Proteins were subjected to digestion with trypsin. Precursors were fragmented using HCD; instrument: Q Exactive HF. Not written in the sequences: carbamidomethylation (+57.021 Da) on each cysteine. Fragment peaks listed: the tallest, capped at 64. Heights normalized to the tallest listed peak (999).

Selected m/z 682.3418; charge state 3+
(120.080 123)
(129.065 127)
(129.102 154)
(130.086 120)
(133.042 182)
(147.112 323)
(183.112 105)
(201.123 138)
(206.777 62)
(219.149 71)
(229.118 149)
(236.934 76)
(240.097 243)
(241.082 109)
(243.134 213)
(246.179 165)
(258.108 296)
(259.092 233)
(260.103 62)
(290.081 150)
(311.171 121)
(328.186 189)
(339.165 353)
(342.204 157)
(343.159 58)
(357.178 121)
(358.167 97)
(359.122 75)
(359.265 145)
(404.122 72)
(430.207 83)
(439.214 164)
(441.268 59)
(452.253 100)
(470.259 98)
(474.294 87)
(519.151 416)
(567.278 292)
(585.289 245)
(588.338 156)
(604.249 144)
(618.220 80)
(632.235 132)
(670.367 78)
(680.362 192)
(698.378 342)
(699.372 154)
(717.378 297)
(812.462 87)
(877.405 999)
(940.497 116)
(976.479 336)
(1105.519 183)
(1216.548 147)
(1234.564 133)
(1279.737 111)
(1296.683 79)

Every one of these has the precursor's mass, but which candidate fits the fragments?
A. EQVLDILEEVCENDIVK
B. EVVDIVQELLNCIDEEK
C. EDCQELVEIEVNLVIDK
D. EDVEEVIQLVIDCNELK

Answer: A, EQVLDILEEVCENDIVK. Counting the matched b and y ions gives 17 for A, 4 for B, 2 for C and 1 for D.

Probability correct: 99%
Ion assignments:
- 129.102: y1-H2O
- 130.086: y1-NH3
- 133.042: imm C(cam)
- 147.112: y1
- 201.123: LD-CO internal
- 229.118: LD internal
- 240.097: b2-H2O
- 241.082: b2-NH3
- 243.134: LE internal
- 246.179: y2
- 258.108: b2
- 259.092: EE internal
- 290.081: CE internal
- 328.186: VLD internal
- 339.165: b3-H2O
- 342.204: LDI internal
- 343.159: NDI internal
- 357.178: b3
- 359.122: END internal
- 359.265: y3
- 404.122: CEN internal
- 430.207: y7-H2O²⁺
- 439.214: y7²⁺
- 441.268: VLDI internal
- 452.253: b4-H2O
- 470.259: b4
- 474.294: y4
- 519.151: CEND internal
- 567.278: b5-H2O
- 585.289: b5
- 588.338: y5
- 680.362: b6-H2O
- 698.378: b6
- 699.372: y6-H2O
- 717.378: y6
- 877.405: y7
- 940.497: b8
- 976.479: y8
- 1105.519: y9
- 1216.548: y10-H2O
- 1234.564: y10